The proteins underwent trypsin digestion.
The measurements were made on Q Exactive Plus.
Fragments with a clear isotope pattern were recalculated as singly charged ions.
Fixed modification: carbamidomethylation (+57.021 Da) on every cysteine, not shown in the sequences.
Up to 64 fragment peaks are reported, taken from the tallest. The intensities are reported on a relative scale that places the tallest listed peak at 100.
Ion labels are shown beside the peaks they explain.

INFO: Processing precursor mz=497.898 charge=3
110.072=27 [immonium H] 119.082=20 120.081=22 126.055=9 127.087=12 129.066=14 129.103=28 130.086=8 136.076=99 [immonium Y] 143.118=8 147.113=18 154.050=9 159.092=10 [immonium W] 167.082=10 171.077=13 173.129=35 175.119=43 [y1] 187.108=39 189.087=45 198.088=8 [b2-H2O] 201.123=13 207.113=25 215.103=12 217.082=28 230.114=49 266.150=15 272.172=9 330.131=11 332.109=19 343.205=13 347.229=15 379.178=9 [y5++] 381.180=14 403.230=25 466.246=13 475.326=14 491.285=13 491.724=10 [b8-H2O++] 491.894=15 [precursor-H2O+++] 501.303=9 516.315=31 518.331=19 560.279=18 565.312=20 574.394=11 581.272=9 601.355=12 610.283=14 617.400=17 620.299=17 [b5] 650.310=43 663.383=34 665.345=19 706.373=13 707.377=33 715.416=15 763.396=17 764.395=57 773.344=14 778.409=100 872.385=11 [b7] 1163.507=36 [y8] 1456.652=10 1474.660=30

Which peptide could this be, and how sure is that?
1. QSLYQDHQWMR (high)

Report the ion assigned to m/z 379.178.
Ion: y5++. m/z: 379.178. Corresponds to the last 5 residues (HQWMR), charge 2+.

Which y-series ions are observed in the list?
y1, y5 and y8.

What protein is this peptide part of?
nitrate reductase (quinone) (narG, A0A0M7FS74), residues 1043 to 1053; it is shared, with other genes numbering 8.

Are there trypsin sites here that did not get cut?
No site was missed.